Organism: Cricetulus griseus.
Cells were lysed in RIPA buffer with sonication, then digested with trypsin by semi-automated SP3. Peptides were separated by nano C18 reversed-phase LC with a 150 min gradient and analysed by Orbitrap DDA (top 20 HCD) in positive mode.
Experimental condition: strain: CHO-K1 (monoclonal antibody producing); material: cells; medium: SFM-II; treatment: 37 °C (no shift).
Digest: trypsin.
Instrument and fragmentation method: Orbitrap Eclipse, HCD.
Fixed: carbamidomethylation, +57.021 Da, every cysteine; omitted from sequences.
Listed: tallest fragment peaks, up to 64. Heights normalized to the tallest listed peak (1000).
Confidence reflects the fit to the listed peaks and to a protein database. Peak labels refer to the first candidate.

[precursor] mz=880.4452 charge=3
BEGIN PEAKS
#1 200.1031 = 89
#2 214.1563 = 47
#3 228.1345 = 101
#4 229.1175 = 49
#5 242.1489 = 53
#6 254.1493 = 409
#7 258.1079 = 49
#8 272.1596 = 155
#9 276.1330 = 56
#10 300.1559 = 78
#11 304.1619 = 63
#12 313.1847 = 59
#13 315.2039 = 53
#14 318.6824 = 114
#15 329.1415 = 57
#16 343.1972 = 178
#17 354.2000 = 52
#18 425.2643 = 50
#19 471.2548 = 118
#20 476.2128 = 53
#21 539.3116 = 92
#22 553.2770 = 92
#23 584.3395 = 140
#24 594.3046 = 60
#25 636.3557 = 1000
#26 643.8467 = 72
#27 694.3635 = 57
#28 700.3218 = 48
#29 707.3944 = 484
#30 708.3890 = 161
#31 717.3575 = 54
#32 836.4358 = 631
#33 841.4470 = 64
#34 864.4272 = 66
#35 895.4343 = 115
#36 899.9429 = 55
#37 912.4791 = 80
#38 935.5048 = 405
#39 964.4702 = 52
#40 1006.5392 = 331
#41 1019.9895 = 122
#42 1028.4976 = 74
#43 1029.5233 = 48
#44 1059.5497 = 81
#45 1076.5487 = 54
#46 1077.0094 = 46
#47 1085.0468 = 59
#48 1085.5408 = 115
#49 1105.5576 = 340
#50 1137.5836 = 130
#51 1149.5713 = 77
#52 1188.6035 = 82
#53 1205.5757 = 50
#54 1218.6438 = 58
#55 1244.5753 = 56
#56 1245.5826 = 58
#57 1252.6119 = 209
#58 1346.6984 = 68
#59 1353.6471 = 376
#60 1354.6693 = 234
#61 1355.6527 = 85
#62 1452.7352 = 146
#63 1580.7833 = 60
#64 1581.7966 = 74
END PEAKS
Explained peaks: 425.2643 y3 +HLR, 539.3116 y5 +GG, 636.3557 y6 +P, 318.6824 y6^2, 707.3944 y7 +A, 354.2000 y7^2, 836.4358 y8 +E, 935.5048 y9 +V, 1006.5392 y10 +A, 1137.5836 y11 +M, 1252.6119 y12 +D, 1353.6471 y13 +T, 1452.7352 y14 +V, 1580.7833 y15 +Q, 864.4272 y16^2 +F, 899.9429 y17^2 +A, 964.4702 y18^2 +E, 1028.4976 y19^2 +Q, 1085.0468 y20^2 +L, 272.1596 b3 +ASL, 343.1972 b4 +A, 471.2548 b5 +Q, 584.3395 b6 +L, 841.4470 b8 +QE, 912.4791 b9 +A, 1059.5497 b10 +F, 1019.9895 y19-17^2, 254.1493 b3-18, 315.2039 a4, 200.1031 internal AQ, 214.1563 internal QL-28, 228.1345 internal QV, 229.1175 internal VE, 242.1489 internal QL, 258.1079 internal QE, 276.1330 internal FQ, 300.1559 internal AVE, 313.1847 internal LAQ, 476.2128 internal QEAF, 1085.5408 y20^2 M+1, 1581.7966 y15 M+1
Rank 1: ASLAQLQEAFQVTDMAVEAPGGHLR (0.99)
Elemental formula: C114H183N33O37S; Precursor neutral mass: 2638.314 Da; Order not fixed by the main ion series: A1-L3, H23-R25